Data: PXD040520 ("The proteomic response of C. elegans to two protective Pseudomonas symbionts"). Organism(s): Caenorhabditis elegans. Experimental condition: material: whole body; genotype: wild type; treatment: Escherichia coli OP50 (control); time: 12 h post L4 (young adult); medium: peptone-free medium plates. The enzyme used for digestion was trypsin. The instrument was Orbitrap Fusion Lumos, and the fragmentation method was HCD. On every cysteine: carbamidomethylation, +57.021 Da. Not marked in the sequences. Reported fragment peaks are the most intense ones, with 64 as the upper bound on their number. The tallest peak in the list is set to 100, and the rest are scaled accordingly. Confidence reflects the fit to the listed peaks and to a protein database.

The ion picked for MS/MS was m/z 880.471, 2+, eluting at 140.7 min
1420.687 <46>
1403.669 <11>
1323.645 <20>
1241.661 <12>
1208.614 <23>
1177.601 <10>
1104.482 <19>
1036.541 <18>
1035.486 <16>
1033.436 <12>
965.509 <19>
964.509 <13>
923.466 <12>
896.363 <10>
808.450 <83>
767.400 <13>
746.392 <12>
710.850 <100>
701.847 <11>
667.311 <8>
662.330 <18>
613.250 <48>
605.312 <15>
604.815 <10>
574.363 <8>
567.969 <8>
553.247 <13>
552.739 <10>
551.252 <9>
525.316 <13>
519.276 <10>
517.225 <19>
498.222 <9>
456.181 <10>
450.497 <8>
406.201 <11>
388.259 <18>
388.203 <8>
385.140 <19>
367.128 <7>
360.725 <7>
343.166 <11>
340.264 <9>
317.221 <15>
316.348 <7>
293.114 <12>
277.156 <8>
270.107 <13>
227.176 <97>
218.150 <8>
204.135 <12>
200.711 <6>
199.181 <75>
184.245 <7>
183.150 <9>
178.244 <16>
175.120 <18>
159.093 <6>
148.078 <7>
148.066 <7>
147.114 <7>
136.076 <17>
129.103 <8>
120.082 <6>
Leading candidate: ILLPN(deam)GDIDPWHALGK (99%)
Elemental formula: C82H126N20O23
Backbone bonds with an ion: 12 of 15
Precursor neutral mass: 1758.927 Da
Order not fixed by the main ion series: G6-D7, P10-W11
Fragment annotation:
129.103  y1-H2O
147.114  y1
159.093  immonium W
199.181  a2
204.135  y2
227.176  b2
317.221  y3
340.264  b3
385.140  internal-PN(deam)GD
388.259  y4
498.222  internal-PN(deam)GDI
525.316  y5
604.815  y11++
613.250  internal-PN(deam)GDID
662.330  y12++
701.847  y13-H2O++
710.850  y13++
767.400  y14++
808.450  y7
923.466  y8
1036.541  y9
1208.614  y11
1323.645  y12
1403.669  y13-NH3
1420.687  y13